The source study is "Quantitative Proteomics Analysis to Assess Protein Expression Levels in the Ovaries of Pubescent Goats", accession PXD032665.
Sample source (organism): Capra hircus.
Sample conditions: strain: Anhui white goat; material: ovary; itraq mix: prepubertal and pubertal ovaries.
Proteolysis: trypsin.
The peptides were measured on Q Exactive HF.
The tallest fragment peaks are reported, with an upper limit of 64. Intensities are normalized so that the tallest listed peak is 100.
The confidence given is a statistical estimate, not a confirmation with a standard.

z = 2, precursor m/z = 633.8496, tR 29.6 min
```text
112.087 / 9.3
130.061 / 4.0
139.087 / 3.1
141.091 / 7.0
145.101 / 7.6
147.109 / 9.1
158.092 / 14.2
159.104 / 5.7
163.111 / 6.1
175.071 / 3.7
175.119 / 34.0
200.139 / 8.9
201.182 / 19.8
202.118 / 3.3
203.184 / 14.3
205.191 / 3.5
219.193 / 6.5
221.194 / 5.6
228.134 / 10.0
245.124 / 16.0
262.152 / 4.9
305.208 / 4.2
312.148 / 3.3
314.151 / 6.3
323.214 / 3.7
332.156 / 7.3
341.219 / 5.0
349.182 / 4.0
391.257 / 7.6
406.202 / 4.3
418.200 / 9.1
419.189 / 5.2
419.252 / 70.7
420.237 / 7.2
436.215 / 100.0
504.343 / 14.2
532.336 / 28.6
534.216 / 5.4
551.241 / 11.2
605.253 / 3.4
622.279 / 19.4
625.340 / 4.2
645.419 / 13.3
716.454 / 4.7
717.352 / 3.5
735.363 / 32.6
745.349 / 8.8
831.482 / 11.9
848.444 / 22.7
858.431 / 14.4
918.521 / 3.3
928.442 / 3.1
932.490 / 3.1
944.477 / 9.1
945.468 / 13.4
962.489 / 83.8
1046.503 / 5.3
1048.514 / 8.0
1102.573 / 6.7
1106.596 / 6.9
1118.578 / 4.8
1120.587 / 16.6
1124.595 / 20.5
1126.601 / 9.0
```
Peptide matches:
1. (+304.21)-NILADSSSR [confident, 99%]
Molecular formula: C45[13C]7H91N16[15N]O19
Theoretical neutral mass: 1265.6882 Da
Precursor mass error: -2.8 ppm
Observed mass: 1265.685 Da
Residues the ladder does not order: none
Marked peaks:
```text
112.087 / 9.3 (imm R-NH3)
130.061 / 4.0 (?)
139.087 / 3.1 (?)
141.091 / 7.0 (?)
145.101 / 7.6 (?)
147.109 / 9.1 (?)
158.092 / 14.2 (y1-NH3)
159.104 / 5.7 (?)
163.111 / 6.1 (?)
175.071 / 3.7 (internal SS)
175.119 / 34.0 (y1)
200.139 / 8.9 (?)
201.182 / 19.8 (?)
202.118 / 3.3 (?)
203.184 / 14.3 (?)
205.191 / 3.5 (?)
219.193 / 6.5 (?)
221.194 / 5.6 (?)
228.134 / 10.0 (?)
245.124 / 16.0 (y2-NH3)
262.152 / 4.9 (y2)
305.208 / 4.2 (?)
312.148 / 3.3 (?)
314.151 / 6.3 (?)
323.214 / 3.7 (?)
332.156 / 7.3 (y3-NH3)
341.219 / 5.0 (?)
349.182 / 4.0 (y3)
391.257 / 7.6 (a1)
406.202 / 4.3 (?)
418.200 / 9.1 (y4-H2O)
419.189 / 5.2 (y4-NH3)
419.252 / 70.7 (b1)
420.237 / 7.2 (?)
436.215 / 100.0 (y4)
504.343 / 14.2 (a2)
532.336 / 28.6 (b2)
534.216 / 5.4 (y5-NH3)
551.241 / 11.2 (y5)
605.253 / 3.4 (y6-NH3)
622.279 / 19.4 (y6)
625.340 / 4.2 (precursor-NH3++)
645.419 / 13.3 (b3)
716.454 / 4.7 (b4)
717.352 / 3.5 (y7-H2O)
735.363 / 32.6 (y7)
745.349 / 8.8 (?)
831.482 / 11.9 (b5)
848.444 / 22.7 (y8)
858.431 / 14.4 (?)
918.521 / 3.3 (b6)
928.442 / 3.1 (?)
932.490 / 3.1 (?)
944.477 / 9.1 (?)
945.468 / 13.4 (?)
962.489 / 83.8 (?)
1046.503 / 5.3 (?)
1048.514 / 8.0 (?)
1102.573 / 6.7 (?)
1106.596 / 6.9 (?)
1118.578 / 4.8 (?)
1120.587 / 16.6 (?)
1124.595 / 20.5 (?)
1126.601 / 9.0 (?)
```